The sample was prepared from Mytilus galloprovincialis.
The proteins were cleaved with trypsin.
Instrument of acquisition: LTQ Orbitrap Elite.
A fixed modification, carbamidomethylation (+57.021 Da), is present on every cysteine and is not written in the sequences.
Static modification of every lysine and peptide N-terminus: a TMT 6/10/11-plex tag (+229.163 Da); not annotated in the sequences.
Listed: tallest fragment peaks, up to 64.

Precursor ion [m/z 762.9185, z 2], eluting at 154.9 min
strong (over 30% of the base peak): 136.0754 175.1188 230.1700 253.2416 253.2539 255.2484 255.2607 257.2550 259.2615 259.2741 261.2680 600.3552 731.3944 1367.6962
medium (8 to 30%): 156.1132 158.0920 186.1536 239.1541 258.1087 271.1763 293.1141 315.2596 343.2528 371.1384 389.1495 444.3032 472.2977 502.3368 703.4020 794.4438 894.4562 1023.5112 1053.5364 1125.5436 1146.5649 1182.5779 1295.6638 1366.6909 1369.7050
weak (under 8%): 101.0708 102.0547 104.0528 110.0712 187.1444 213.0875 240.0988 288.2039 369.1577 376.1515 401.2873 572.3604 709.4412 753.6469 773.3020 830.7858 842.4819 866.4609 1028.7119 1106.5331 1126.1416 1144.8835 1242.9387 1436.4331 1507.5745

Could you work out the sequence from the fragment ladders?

Neutral mass 1523.822 Da (precursor m/z 762.9185, 2+).

y ladder as read from the C-terminus, with water plus a proton (19.018) as the base:
y1 175.1188: +156.1010 = R
y2 288.2039: +113.0851 = L/I
y3 401.2873: +113.0834 = L/I
y4 502.3368: +101.0495 = T
y6 794.4438: +292.1070 = a gap that may be E + Y (this step gives no order)
y8 1053.5364: +259.0926 = a gap that may be C(+57.02) + V, or M + Q (this step gives no order)
y9 1182.5779: +129.0415 = E
The gap from the last y ion to the whole peptide (MH+) is 342.25, which corresponds to L/I with the terminal +229.16

b ions: N-terminus first, starting mass one proton (1.007):
b1 343.2528: +342.2455 = L/I with the terminal +229.16
b2 472.2977: +129.0449 = E
b3 600.3552: +128.0575 = Q
b4 731.3944: +131.0392 = M
b5 894.4562: +163.0618 = Y
b6 1023.5112: +129.0550 = E

Matched to LEQMYETILR, 1523.822 Da calc. Telling L from I takes more than these masses.

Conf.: near certain, 99%
Assigned peaks:
175.1188,y1
288.2039,y2
401.2873,y3
502.3368,y4
794.4438,y6
1053.5364,y8
1182.5779,y9
343.2528,b1
472.2977,b2
600.3552,b3
731.3944,b4
894.4562,b5
1023.5112,b6
158.0920,y1-NH3
271.1763,y2-NH3
1106.5331,b7-H2O
315.2596,a1
444.3032,a2
572.3604,a3
703.4020,a4
866.4609,a5
371.1384,EQM-H2O internal
389.1495,EQM internal
101.0708,imm. Q
102.0547,imm. E
104.0528,imm. M
136.0754,imm. Y
230.1700,tag ion